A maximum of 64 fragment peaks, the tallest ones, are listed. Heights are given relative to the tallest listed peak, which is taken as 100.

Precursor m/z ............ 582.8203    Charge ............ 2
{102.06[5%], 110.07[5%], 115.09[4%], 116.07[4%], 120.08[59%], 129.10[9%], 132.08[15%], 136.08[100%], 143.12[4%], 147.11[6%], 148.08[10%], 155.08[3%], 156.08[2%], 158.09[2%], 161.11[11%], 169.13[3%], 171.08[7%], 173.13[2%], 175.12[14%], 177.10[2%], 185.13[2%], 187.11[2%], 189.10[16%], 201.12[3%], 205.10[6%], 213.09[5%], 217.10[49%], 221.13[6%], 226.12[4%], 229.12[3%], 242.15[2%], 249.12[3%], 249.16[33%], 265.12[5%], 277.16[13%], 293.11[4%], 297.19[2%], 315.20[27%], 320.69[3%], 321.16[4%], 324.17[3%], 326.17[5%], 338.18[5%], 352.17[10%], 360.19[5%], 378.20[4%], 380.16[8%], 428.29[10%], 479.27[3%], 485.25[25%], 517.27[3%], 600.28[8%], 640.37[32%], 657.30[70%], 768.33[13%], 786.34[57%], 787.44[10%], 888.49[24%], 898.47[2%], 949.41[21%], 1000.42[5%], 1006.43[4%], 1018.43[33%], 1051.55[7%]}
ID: IYTFPDLPAK
Probability: 99%
Modifications: none | Mass error: +2.9 ppm | Intensity explained: 46% | Backbone bonds with an ion: 7 of 9 | Neutral mass: 1163.626 Da
Peak assignments:
imm. F 120.08
y(1)-H2O 129.10
imm. Y 136.08
y(1) 147.11
y(2)-NH3 201.12
internal PD 213.09
internal TF-CO 221.13
internal DL 229.12
internal TF 249.12
a(2) 249.16
internal YT 265.12
b(2) 277.16
y(3)-H2O 297.19
y(3) 315.20
y(6)++ 320.69
internal PDL 326.17
b(3)-H2O 360.19
b(3) 378.20
y(4) 428.29
y(9)-H2O++ 517.27
y(6) 640.37
y(7) 787.44
y(8) 888.49
y(9) 1051.55

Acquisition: Digestion protease: trypsin. Which instrument and fragmentation? Orbitrap Exploris 480 and HCD.